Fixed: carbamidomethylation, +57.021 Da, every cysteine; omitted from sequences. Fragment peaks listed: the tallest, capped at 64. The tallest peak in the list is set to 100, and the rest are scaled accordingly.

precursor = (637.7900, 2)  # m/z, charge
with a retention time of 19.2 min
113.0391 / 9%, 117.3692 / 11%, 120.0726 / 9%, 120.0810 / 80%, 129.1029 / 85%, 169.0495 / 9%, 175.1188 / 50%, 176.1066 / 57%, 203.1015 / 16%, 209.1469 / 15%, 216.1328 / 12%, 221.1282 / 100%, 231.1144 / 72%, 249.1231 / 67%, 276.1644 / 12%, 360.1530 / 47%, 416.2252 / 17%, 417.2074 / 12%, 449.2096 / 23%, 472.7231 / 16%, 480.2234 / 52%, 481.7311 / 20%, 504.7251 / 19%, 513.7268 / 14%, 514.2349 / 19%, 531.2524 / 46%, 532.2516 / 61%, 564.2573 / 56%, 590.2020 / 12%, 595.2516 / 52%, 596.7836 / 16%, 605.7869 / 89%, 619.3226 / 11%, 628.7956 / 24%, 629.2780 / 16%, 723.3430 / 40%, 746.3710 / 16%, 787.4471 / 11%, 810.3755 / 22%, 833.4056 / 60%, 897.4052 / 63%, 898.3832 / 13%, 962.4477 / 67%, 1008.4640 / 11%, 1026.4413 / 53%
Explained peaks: {"120.0810": "imm. F", "175.1188": "y1", "216.1328": "internal-SK", "221.1282": "a2", "231.1144": "b2-18", "249.1231": "b2", "276.1644": "y2", "360.1530": "b3-18", "416.2252": "y4-64", "417.2074": "y8-64^2", "449.2096": "y8^2", "480.2234": "y4", "481.7311": "y9-64^2", "504.7251": "y9-18^2", "513.7268": "y9^2", "531.2524": "y5-64", "532.2516": "y10-64^2", "564.2573": "y10^2", "595.2516": "y5", "605.7869": "parent-64^2", "629.2780": "parent-17^2", "723.3430": "y6", "810.3755": "y7", "833.4056": "y8-64", "897.4052": "y8", "962.4477": "y9-64", "1026.4413": "y9"}
Proposed peptide: FTESSKDGM(ox)TR, 99%
Modified residues: oxidation on M9; Monoisotopic mass: 1273.5609 Da; Error: +3.6 ppm; Explained intensity: 77%; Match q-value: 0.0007; Protein match: Dimethylaniline monooxygenase [N-oxide-forming] 4 (FMO4, P31512); Neutral mass: 1273.565 Da

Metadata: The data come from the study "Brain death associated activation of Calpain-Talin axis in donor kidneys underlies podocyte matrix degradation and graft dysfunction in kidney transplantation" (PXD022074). The sample was sourced from Homo sapiens. The sample: run type: fraction series; material: kidney cortex biopsy, pooled; fraction: gel slice 12. Peptides were produced with trypsin as the protease. Measurements were performed with Q Exactive HF as the instrument.